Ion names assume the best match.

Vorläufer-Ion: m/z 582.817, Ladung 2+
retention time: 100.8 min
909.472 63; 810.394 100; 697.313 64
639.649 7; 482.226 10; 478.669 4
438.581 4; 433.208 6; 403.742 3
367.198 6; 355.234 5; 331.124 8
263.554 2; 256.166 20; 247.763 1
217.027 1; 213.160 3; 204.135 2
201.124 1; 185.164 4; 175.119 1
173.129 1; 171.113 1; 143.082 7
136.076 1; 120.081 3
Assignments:
- y2 +GK, 204.135
- y3 +Y, 367.198
- y4 +D, 482.226
- y6 +SQ, 697.313
- y7 +L, 810.394
- y8 +V, 909.472
- b1 +[+43.0058]-V, 143.082
- b2 +L, 256.166
- b3 +V, 355.234
- internal LS-CO, 173.129
- internal LV-CO, 185.164
- internal LS, 201.124
- internal LV, 213.160
- internal SQD, 331.124
- immonium Y, 136.076
Peptide: [+43.0058]-VLVLSQDYGK, 0.85; else none of these, 0.15
Chemical formula: C52H85N13O17
Intensity explained: 90%
Bonds covered: 7 of 9
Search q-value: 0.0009
Protein: Spectrin beta chain, non-erythrocytic 1 (SPTBN1, Q01082)
Taxon: Homo sapiens
Observed mass: 1163.619 Da
Residues the ladder does not order: S5-Q6, G9-K10

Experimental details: Sample source (organism): Homo sapiens. Sample conditions: clinical group: ovarian cancer metastasis; extract: ECM enrichment, urea solubilization, trypsin digest. Proteins were subjected to digestion with trypsin. The mass spectrometer was Q Exactive.